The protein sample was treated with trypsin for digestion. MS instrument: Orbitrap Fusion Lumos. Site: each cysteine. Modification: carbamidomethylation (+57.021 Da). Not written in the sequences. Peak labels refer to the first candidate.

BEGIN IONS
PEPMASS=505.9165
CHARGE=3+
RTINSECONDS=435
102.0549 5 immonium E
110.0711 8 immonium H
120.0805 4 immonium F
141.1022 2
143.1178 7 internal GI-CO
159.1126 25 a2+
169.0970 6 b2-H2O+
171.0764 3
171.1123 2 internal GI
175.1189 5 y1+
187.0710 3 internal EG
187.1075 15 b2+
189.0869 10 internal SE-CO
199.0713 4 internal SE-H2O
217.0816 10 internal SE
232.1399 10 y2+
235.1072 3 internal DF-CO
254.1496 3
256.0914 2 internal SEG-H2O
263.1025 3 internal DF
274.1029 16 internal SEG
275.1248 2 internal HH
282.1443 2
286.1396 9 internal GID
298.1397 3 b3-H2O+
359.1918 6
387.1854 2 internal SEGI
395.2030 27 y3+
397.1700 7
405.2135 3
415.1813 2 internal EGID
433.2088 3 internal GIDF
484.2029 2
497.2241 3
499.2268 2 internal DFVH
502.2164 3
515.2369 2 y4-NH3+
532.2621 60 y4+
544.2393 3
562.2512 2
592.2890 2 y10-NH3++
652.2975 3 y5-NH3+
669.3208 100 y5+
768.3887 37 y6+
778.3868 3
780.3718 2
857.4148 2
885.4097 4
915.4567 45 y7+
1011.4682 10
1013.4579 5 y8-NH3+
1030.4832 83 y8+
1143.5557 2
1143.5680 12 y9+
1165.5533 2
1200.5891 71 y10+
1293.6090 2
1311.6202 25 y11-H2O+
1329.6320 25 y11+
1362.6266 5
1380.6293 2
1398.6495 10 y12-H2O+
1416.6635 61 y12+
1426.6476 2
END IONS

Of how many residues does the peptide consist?
Residues: 13.

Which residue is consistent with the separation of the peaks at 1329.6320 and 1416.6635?
The gap is 87.0315, which matches serine (S), residue mass 87.0320.

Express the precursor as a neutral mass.
Subtract 1.00728 from the m/z and multiply the result by 3: 1514.728 Da.

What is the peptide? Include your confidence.
VSEGIDFVHHYGR
Match confidence: 99%

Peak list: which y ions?
y1, y2, y3, y4, y5, y6, y7, y8, y9, y10, y11 and y12.

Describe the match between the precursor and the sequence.
Since the calculated m/z is 505.9162, the error works out to +0.7 ppm.